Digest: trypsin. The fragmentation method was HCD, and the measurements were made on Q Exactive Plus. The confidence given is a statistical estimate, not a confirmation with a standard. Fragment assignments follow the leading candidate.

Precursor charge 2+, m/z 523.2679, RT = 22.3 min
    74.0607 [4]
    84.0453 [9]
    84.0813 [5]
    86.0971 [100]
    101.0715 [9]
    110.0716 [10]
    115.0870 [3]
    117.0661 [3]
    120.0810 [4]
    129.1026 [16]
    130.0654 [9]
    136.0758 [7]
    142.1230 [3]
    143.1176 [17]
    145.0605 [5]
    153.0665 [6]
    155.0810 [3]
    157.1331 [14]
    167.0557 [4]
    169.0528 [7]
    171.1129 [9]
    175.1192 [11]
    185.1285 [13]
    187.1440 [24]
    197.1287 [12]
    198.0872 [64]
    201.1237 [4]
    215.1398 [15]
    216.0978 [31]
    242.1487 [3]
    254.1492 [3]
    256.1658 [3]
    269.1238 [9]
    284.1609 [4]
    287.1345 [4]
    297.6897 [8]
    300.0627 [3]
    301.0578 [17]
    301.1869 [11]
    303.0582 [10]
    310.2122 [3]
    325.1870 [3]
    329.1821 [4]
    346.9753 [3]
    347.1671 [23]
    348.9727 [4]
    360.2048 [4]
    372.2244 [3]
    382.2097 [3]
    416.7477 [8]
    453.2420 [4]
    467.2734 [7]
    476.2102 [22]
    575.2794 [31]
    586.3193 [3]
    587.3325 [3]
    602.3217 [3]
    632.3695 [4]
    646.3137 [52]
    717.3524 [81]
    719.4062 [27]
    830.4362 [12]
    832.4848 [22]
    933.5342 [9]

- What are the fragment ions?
  m/z 347.1671: y3 +GRD
m/z 476.2102: y4 +E
m/z 575.2794: y5 +V
m/z 646.3137: y6 +A
m/z 717.3524: y7 +A
m/z 830.4362: y8 +L
m/z 145.0605: b2 +GS
m/z 216.0978: b3 +A
m/z 329.1821: b4 +L
m/z 198.0872: b3-H2O
m/z 382.2097: b5-H2O
m/z 453.2420: b6-H2O
m/z 117.0661: a2
m/z 301.1869: a4
m/z 143.1176: internal AV-CO
m/z 157.1331: internal AL-CO
m/z 171.1129: internal AV
m/z 185.1285: internal AL
m/z 242.1487: internal AAV
m/z 256.1658: internal ALA
m/z 84.0453: E-H2O immonium
m/z 86.0971: L/I immonium

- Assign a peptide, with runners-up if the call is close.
  1. GSALAAVEGRD [secure, 99%]

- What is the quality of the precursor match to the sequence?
  The calculated m/z comes out at 523.2673, for an error of +1.2 ppm.

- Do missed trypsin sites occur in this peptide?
  Missed after R10; count 1.

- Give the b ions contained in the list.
  b2, b3 and b4.

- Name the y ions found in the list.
  y3, y4, y5, y6, y7 and y8.